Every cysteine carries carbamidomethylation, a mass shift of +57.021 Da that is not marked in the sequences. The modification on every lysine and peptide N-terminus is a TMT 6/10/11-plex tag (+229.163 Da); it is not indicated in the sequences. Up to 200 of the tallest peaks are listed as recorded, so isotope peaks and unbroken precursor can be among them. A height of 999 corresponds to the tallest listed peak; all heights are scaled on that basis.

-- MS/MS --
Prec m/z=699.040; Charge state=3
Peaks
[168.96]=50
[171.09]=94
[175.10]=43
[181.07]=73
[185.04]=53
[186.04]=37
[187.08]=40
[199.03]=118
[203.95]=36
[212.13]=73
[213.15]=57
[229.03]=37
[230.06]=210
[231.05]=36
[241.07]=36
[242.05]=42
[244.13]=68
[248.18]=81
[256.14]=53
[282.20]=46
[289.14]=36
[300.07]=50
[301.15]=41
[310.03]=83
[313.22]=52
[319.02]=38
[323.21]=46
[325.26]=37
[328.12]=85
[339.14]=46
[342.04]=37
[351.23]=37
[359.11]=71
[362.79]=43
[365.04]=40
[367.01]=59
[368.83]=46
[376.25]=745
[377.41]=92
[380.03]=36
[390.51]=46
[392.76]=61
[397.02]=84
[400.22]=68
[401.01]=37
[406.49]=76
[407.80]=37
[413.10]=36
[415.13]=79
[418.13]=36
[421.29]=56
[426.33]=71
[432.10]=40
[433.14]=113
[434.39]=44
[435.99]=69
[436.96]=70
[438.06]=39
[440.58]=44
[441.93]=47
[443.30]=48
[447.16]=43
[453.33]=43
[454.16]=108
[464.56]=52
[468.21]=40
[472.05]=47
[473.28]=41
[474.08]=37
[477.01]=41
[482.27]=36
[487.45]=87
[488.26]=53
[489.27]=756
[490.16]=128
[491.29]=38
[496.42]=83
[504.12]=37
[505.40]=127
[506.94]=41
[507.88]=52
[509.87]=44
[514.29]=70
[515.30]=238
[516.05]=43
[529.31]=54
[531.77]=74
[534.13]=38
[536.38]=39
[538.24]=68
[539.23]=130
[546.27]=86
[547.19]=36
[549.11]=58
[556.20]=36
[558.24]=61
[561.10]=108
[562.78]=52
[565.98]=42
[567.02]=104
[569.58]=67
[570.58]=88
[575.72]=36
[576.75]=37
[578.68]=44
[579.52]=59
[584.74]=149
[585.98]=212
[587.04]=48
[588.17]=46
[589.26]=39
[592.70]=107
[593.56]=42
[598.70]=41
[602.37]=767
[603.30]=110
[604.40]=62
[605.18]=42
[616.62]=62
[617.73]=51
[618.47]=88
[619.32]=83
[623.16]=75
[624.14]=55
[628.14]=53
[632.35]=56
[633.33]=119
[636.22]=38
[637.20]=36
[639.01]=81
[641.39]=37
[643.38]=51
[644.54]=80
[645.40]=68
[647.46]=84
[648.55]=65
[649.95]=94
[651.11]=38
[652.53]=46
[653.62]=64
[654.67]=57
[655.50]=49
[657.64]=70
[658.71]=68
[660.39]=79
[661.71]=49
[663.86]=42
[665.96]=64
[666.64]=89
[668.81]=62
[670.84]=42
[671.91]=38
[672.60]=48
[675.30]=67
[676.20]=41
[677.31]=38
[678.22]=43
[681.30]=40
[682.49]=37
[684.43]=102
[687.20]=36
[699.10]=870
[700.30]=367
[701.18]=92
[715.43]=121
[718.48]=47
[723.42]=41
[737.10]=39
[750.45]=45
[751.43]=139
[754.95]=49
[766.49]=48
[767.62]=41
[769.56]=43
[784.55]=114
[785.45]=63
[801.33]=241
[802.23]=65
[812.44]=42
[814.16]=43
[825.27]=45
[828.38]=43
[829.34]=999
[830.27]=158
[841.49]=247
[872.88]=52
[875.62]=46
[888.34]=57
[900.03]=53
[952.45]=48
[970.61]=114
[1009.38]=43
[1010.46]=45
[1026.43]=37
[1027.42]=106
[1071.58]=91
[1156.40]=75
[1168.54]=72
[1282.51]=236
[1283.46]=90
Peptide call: GIDANEPTEGS(ph)ILLK
Conf.: secure
Modified residues: phosphorylation on S11; Matched intensity: 32%; Bonds covered: 8 of 14; Protein: Sodium/hydrogen exchanger 9B2 (SLC9B2, Q86UD5); Order not fixed by the main ion series: G1-I2, A4-E6, P7-T8, E9-S11
Annotation: y1 (376.25) | y1 iso1 (377.41) | b2 (400.22) | y2 (489.27) | y2 iso1 (490.16) | b8-H2O^2+ (505.40) | b3 (515.30) | y3 (602.37) | y3 iso1 (603.30) | precursor-H3PO4^3+ (666.64) | y4 (715.43) | y5-H3PO4 (784.55) | y5-H3PO4 iso1 (785.45) | a6 (801.33) | b6 (829.34) | b6 iso1 (830.27) | y6-H3PO4 (841.49) | b8 (1027.42) | y8-H3PO4 (1071.58) | b11-H3PO4 (1282.51) | b11-H3PO4 iso1 (1283.46)

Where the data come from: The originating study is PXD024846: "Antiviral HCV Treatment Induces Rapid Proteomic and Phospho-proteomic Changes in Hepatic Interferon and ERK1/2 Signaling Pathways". Sample origin: Homo sapiens. Recorded for this sample: material: liver biopsy; clinical group: chronic hepatitis C virus infection; treatment: before and after direct-acting antiviral therapy mixed in TMT plex. These spectra were measured on Orbitrap Fusion. Fragment tolerance: 0.5 m/z.